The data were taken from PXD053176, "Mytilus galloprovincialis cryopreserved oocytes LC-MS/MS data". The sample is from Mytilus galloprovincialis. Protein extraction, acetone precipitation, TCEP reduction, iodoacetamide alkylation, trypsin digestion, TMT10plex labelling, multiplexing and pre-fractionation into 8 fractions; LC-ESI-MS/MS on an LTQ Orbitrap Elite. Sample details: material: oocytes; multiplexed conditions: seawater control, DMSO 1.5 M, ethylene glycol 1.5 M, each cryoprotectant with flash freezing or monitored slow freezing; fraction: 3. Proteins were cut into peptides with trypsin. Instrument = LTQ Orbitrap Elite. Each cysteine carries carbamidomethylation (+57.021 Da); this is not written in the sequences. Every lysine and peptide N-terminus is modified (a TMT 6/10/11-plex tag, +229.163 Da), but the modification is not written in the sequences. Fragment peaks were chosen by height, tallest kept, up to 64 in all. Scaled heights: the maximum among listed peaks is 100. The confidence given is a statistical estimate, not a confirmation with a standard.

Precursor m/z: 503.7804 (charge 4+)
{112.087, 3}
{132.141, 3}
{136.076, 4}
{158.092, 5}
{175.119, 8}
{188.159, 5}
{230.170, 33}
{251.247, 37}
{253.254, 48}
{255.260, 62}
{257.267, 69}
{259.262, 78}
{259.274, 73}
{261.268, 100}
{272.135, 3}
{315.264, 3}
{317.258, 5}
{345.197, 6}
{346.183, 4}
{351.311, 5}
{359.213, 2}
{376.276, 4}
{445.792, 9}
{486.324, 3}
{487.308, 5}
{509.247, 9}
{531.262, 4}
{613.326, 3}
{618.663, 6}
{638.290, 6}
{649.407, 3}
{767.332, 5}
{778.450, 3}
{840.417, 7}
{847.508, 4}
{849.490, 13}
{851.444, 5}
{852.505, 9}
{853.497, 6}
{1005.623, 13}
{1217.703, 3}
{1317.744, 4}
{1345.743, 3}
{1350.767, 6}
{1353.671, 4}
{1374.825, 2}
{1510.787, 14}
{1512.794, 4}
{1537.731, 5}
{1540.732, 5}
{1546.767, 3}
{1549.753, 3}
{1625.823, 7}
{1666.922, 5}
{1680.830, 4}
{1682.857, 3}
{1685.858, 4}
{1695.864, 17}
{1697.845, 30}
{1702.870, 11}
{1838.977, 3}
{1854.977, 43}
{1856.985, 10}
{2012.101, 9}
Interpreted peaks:
- 175.119: y1
- 346.183: y4
- 509.247: y5
- 638.290: y6
- 767.332: y7
- 345.197: b1
- 531.262: b3
- 1374.825: b6
- 1666.922: b8
- 158.092: y1-NH3
- 272.135: y3-NH3
- 2012.101: p
- 112.087: Imm-R-NH3
- 136.076: Imm-Y
- 230.170: cleaved tag
Ranked matches:
#1 DGEKKEEYGGGR 90%
Formula: C78[13C]12H145N20[15N]3O28; Theoretical neutral mass: 2011.0943 Da; Explained intensity: 12%; Cleavages seen: 7 of 11; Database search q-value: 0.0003